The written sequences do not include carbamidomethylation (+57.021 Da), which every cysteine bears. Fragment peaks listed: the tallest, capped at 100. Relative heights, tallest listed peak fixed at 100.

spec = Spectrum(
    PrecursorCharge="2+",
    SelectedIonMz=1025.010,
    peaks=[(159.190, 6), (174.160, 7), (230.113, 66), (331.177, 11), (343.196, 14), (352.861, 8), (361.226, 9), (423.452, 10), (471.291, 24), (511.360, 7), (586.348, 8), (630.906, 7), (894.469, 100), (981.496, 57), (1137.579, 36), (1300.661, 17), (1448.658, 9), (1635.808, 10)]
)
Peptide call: TQIAGFMYGVSPPDNPQVK (90%)
Modifications: none
Formula: C92H141N23O28S
Matched intensity: 80%
Protein's organism: Caenorhabditis elegans
Neutral mass: 2048.005 Da
Fragment assignments: y4+ = 471.291, y8+ = 894.469, y9+ = 981.496, y11+ = 1137.579, y12+ = 1300.661, y15+ = 1635.808, b2+ = 230.113, b3+ = 343.196

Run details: Material from Caenorhabditis elegans was analysed. Experimental condition: material: whole worm lysate, RNA bait pulldown; time: gravid adult; medium: NGM plates with E. coli HB101. Enzymatic digestion was performed using trypsin. Note that the instrument was Q Exactive. Note that fragments of known charge are reported as if singly charged.